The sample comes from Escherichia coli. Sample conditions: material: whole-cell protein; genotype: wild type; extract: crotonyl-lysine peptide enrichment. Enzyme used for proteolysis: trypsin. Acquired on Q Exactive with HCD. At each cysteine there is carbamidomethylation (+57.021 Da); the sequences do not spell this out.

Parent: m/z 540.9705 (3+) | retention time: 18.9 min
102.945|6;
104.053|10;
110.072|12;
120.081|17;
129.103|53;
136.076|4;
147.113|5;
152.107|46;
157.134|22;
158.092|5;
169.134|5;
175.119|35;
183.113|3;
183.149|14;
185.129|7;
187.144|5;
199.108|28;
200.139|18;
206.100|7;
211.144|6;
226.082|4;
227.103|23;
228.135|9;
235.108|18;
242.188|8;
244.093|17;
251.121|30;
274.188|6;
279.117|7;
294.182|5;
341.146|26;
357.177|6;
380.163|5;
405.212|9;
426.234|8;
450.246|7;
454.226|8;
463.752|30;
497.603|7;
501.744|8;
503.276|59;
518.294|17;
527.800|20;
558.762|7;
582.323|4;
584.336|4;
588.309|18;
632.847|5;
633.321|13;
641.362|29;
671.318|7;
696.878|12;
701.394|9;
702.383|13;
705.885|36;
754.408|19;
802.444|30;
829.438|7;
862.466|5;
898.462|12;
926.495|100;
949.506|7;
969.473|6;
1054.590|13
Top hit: LPENLKPK[Crotonyl]DITER - 99%
Mods: crotonylation on K8
Chemical formula: C72H121N19O23
Calculated monoisotopic mass: 1619.8883 Da
Precursor error: +0.9 ppm
Bond coverage: 11 of 12
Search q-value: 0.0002
Neutral mass: 1619.890 Da
Order not fixed by the main ion series: T11-E12
Fragment assignments: 175.12 = y1, 405.21 = y3, 518.29 = y4, 633.32 = y5, 829.44 = y6, 926.50 = y7, 463.75 = y7++, 1054.59 = y8, 527.80 = y8++, 584.34 = y9++, 641.36 = y10++, 705.89 = y11++, 754.41 = y12++, 503.28 = y12+++, 211.14 = b2, 454.23 = b4, 158.09 = y1-NH3, 632.85 = y10-NH3++, 696.88 = y11-H2O++, 183.15 = a2, 426.23 = a4, 341.15 = PEN internal, 357.18 = ENL internal, 582.32 = PENLK internal